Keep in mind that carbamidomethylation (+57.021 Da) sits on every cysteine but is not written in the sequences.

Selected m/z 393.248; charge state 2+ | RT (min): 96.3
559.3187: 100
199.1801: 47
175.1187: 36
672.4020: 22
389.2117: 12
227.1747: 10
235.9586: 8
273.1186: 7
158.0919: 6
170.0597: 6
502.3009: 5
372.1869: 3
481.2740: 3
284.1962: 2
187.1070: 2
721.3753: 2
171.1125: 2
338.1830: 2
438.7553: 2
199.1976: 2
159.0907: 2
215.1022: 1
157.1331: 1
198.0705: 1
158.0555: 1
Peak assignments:
175.12 → y(1) +R
389.21 → y(3) +VD
502.30 → y(4) +L
559.32 → y(5) +G
672.40 → y(6) +L
227.17 → b(2) +LL
284.20 → b(3) +G
158.09 → y(1)-NH3
273.12 → y(2)-NH3
372.19 → y(3)-NH3
199.18 → a(2)
171.11 → int LG
187.11 → int VD-CO
215.10 → int VD
Interpretation: LLGLVDR, probability 99%
PTMs: none
Formula: C35H64N10O10
Matched intensity: 89%
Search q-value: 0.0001
Protein match: Diaminopimelate decarboxylase (lysA, P19572)
Protein's organism: Pseudomonas aeruginosa

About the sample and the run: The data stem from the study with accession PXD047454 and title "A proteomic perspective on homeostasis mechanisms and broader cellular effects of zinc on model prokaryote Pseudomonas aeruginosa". Biological source: Pseudomonas aeruginosa PAO1. For digestion, trypsin was used. For these measurements the instrument was Q Exactive.